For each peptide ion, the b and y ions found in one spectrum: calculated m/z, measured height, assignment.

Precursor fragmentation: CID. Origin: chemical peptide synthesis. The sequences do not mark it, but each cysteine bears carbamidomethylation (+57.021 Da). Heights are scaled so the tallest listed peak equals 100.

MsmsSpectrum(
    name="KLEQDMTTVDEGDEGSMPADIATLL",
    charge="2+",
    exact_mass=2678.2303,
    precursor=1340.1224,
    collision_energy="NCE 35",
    productMz=[371.2289, 417.2708, 499.2875, 530.3548, 614.3144, 645.3818, 674.3085, 716.4189, 745.3549, 796.3433, 813.4716, 846.4026, 868.3700, 944.5121, 947.4503, 982.4166, 1031.5442, 1046.5187, 1075.4486, 1088.5657, 1131.9907, 1161.5457, 1167.5093, 1217.6083, 1274.5751, 1290.5883, 1347.6096, 1389.6566, 1462.6366, 1518.6992, 1591.6792, 1633.7262, 1648.7007, 1732.7946, 1735.7327, 1833.8423, 1866.7732, 1934.8899, 1963.8259],
    abundance=[1, 2, 2, 5, 9, 2, 2, 1, 14, 5, 62, 19, 2, 13, 16, 2, 6, 100, 9, 11, 7, 38, 12, 24, 49, 36, 2, 15, 25, 12, 23, 36, 8, 7, 18, 6, 84, 5, 1],
    ion=["b3", "y4", "b4", "y5", "b5", "y6", "b12++", "y7", "b6", "b14++", "y8", "b7", "b16++", "y9", "b8", "b18++", "y10", "b9", "b20++", "y11", "b21++", "b10", "b22++", "y12", "b24++", "b11", "b12", "y14", "b13", "y15", "b14", "y16", "b15", "y17", "b16", "y18", "b17", "y19", "b18"]
)

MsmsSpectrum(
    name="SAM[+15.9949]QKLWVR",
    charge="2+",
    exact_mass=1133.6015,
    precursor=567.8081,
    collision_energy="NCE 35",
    productMz=[175.1190, 274.1874, 281.6363, 287.1790, 306.1118, 338.1783, 351.2265, 415.2558, 431.2180, 434.1704, 460.2667, 488.7735, 524.2921, 562.2654, 573.3508, 675.3494, 701.4457, 829.5043, 861.4287, 960.4971, 976.5397, 1047.5768],
    abundance=[11, 12, 1, 1, 4, 1, 1, 4, 3, 9, 100, 80, 15, 1, 37, 18, 28, 26, 10, 15, 4, 1],
    ion=["y1", "y2", "b5++", "y4++", "b3", "b6++", "y5++", "y6++", "b7++", "b4", "y3", "y7++", "y8++", "b5", "y4", "b6", "y5", "y6", "b7", "b8", "y7", "y8"]
)

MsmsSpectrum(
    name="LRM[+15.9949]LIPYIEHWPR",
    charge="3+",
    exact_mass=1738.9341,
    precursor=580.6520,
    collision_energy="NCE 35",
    productMz=[175.1190, 209.1176, 265.6596, 270.1924, 272.1717, 298.1586, 322.2016, 362.6799, 370.7280, 417.2278, 419.2219, 452.2597, 458.2510, 500.7536, 508.8017, 530.3119, 549.2800, 573.3230, 595.3099, 605.8220, 641.8525, 643.3960, 724.3525, 734.8921, 735.8818, 740.4487, 783.4185, 813.9323, 837.4366, 903.5121, 1000.4999, 1016.5961, 1097.5527, 1145.6387, 1282.6976],
    abundance=[4, 2, 1, 3, 16, 35, 4, 12, 8, 4, 15, 16, 46, 9, 21, 36, 100, 15, 53, 5, 44, 77, 60, 18, 18, 4, 10, 7, 20, 27, 8, 9, 23, 19, 1],
    ion=["y1", "b3++", "b4++", "b2", "y2", "y4++", "b5++", "y5++", "b6++", "b3", "y6++", "b7++", "y3", "y7++", "b8++", "b4", "y8++", "b9++", "y4", "y9++", "b10++", "b5", "y5", "b11++", "y11++", "b6", "b12++", "y12++", "y6", "b7", "y7", "b8", "y8", "b9", "b10"]
)

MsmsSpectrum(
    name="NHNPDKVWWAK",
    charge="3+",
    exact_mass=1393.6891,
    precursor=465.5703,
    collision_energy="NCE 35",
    productMz=[147.1128, 218.1499, 232.1060, 252.1091, 289.6195, 295.6579, 345.1921, 353.6670, 366.1520, 403.2012, 404.2292, 409.2396, 463.2048, 496.2408, 515.2795, 572.3009, 578.2318, 589.2805, 590.3085, 624.7991, 640.8304, 689.3770, 706.3267, 805.3951, 817.4719, 932.4988, 991.4744, 1029.5516],
    abundance=[6, 7, 1, 52, 1, 2, 42, 3, 23, 30, 27, 45, 1, 4, 35, 100, 36, 12, 94, 20, 15, 56, 19, 2, 6, 1, 1, 1],
    ion=["y1", "y2", "b4++", "b2", "b5++", "y4++", "y5++", "b6++", "b3", "b7++", "y3", "y6++", "b4", "b8++", "y8++", "y9++", "b5", "b9++", "y4", "b10++", "y10++", "y5", "b6", "b7", "y6", "y7", "b8", "y8"]
)

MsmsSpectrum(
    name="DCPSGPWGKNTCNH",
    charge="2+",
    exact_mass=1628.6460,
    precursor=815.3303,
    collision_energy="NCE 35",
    productMz=[270.1197, 276.0649, 373.1176, 430.1503, 460.1497, 493.2134, 517.1711, 531.1980, 550.2349, 557.2484, 585.7591, 614.2239, 629.2751, 645.2409, 677.8015, 680.7741, 757.8168, 773.3359, 800.3032, 830.3574, 857.3246, 985.4196, 1016.4366, 1099.4625, 1113.4894, 1170.5109, 1200.5103, 1257.5430, 1354.5957, 1360.5409, 1474.5839],
    abundance=[3, 5, 1, 3, 2, 2, 4, 10, 1, 3, 9, 5, 9, 15, 76, 3, 100, 19, 16, 15, 3, 4, 4, 2, 24, 15, 8, 5, 9, 9, 22],
    ion=["y2", "b2", "b3", "y3", "b4", "b9++", "b5", "y4", "b10++", "y9++", "y10++", "b6", "y11++", "y5", "y12++", "b12++", "y13++", "y6", "b7", "y7", "b8", "b9", "y8", "b10", "y9", "y10", "b11", "y11", "y12", "b12", "b13"]
)

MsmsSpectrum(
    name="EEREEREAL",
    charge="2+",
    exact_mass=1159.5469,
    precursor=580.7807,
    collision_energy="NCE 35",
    productMz=[203.1390, 259.0925, 272.6217, 415.1936, 451.7382, 479.7149, 488.2827, 515.2334, 516.2595, 544.2361, 617.3253, 673.2787, 746.3679, 829.3799, 902.4690],
    abundance=[1, 1, 1, 10, 28, 11, 11, 25, 100, 10, 13, 5, 6, 2, 1],
    ion=["y2", "b2", "b4++", "b3", "y7++", "b7++", "y4", "b8++", "y8++", "b4", "y5", "b5", "y6", "b6", "y7"]
)

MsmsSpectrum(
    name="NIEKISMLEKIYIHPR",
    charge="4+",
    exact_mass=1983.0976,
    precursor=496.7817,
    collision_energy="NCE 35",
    productMz=[175.1190, 205.1190, 228.1343, 229.1309, 243.1396, 261.6610, 272.1717, 299.6816, 309.5239, 343.1927, 343.1976, 352.5381, 357.1768, 390.2328, 396.2215, 399.7347, 409.2306, 433.9129, 433.9162, 462.9236, 463.7822, 465.2599, 488.2707, 500.6183, 522.3147, 528.3035, 571.6517, 584.8455, 598.3559, 604.0026, 650.3657, 650.3707, 685.3780, 685.3879, 693.8818, 731.9023, 750.4238, 788.4444, 798.4621, 814.4713, 816.4284, 856.9738, 878.9926, 905.5002, 926.5571, 929.5125, 935.5346, 1055.5996, 1058.5551, 1168.6837, 1186.6500, 1299.7242, 1299.7341],
    abundance=[6, 7, 23, 4, 4, 3, 55, 1, 5, 12, 12, 2, 11, 25, 2, 19, 42, 24, 24, 53, 58, 8, 24, 14, 28, 39, 33, 86, 13, 7, 55, 55, 54, 54, 100, 8, 71, 14, 20, 9, 9, 1, 4, 1, 2, 2, 1, 1, 5, 1, 1, 1, 1],
    ion=["y1", "y3++", "b2", "y5+++", "b4++", "y4++", "y2", "b5++", "y7+++", "y5++", "b6++", "y8+++", "b3", "y9+++", "b10+++", "y6++", "y3", "y10+++", "b11+++", "y11+++", "y7++", "b8++", "b12+++", "y12+++", "y4", "y8++", "b14+++", "y9++", "b5", "b15+++", "y10++", "b11++", "y5", "b6", "y11++", "b12++", "y12++", "b13++", "y6", "y13++", "b7", "b14++", "y14++", "b15++", "y7", "b8", "y15++", "y8", "b9", "y9", "b10", "y10", "b11"]
)